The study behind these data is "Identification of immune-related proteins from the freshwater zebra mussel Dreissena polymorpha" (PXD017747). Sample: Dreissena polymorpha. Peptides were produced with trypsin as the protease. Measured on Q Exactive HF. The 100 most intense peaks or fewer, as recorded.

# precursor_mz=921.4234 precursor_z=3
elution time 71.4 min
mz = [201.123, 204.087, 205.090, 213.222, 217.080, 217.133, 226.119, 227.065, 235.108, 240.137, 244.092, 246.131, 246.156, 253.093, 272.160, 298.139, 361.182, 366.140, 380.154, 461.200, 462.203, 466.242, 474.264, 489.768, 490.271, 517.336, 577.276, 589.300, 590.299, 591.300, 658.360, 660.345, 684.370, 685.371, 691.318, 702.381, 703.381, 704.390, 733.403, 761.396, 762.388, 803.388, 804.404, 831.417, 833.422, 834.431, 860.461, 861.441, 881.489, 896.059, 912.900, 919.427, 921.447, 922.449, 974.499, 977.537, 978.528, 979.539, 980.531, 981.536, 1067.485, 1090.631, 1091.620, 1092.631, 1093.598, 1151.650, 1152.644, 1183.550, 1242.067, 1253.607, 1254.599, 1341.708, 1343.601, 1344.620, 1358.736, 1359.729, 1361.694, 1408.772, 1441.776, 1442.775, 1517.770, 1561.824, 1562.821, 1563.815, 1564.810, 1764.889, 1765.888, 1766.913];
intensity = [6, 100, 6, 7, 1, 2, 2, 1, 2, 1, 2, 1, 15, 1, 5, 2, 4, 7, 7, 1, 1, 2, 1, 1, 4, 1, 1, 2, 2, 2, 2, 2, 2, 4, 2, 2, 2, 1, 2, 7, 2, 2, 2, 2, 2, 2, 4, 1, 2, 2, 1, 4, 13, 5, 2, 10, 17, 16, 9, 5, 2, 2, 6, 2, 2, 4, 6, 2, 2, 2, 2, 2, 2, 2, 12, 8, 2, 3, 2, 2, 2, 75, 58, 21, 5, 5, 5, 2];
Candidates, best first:
* TVALNVTWIDAR, glycosylated (about 1404 Da of glycan, composition uncertain) | fairly confident
Observed mass: 2761.248 Da
Matched peaks:
| m/z | ion |
|---|---|
| 201.123 | b2 |
| 204.087 | oxonium HexNAc |
| 205.090 | oxonium HexNAc iso1 |
| 246.156 | y2 |
| 272.160 | b3 |
| 361.182 | y3 |
| 366.140 | oxonium HexHexNAc |
| 474.264 | y4 |
| 660.345 | y5 |
| 761.396 | y6 |
| 860.461 | y7 |
| 974.499 | y8 |
| 1358.736 | Y0 |
| 1359.729 | Y0 iso1 |
| 1561.824 | Y1 |
| 1562.821 | Y1 iso1 |
| 1563.815 | Y1 iso2 |
| 1564.810 | Y1 iso3 |
| 1764.889 | Y2 |
| 1765.888 | Y2 iso1 |